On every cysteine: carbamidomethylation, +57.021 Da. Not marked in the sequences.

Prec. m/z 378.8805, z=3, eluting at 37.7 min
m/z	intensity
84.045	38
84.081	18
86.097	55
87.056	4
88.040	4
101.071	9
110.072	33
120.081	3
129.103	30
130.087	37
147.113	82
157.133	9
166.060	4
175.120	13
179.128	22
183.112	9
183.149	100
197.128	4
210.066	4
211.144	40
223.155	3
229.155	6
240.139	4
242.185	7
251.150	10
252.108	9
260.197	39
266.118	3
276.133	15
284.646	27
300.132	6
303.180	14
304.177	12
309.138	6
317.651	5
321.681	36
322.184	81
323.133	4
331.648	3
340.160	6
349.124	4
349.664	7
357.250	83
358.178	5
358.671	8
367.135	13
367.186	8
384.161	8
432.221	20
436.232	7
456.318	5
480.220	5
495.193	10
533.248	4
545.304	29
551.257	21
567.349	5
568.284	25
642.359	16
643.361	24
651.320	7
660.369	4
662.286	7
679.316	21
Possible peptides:
- ALHNDQVPLK - near certain, 99%
PTMs: none | Calculated mass: 1133.6193 Da | Intensity explained: 74% | Cleavages seen: 7 of 9
Labelled peaks: 84.045 (Imm-Q-NH3); 84.081 (Imm-K-NH3); 86.097 (Imm-L/I); 87.056 (Imm-N); 88.040 (Imm-D); 101.071 (Imm-Q); 110.072 (Imm-H); 129.103 (y1-H2O); 130.087 (y1-NH3); 147.113 (y1); 157.133 (a2); 179.128 (y3++); 183.149 (PL-CO internal); 197.128 (VP internal); 211.144 (PL internal); 223.155 (LH-CO internal); 242.185 (y2-H2O); 251.150 (LH internal); 252.108 (HN internal); 260.197 (y2); 276.133 (b5++); 304.177 (b3-H2O); 322.184 (b3); 331.648 (b6-NH3++); 340.160 (b6++); 357.250 (y3); 367.135 (HND internal); 436.232 (b4); 456.318 (y4); 480.220 (LHND internal); 495.193 (HNDQ internal); 533.248 (b5-H2O); 551.257 (b5); 567.349 (y5-NH3); 651.320 (a6); 662.286 (b6-NH3); 679.316 (b6)

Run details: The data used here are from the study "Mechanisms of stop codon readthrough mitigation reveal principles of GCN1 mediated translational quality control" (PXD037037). Species in the dataset: Caenorhabditis elegans and Homo sapiens. The enzyme used for digestion was trypsin. For these measurements the instrument was Q Exactive HF and fragmentation was done by HCD.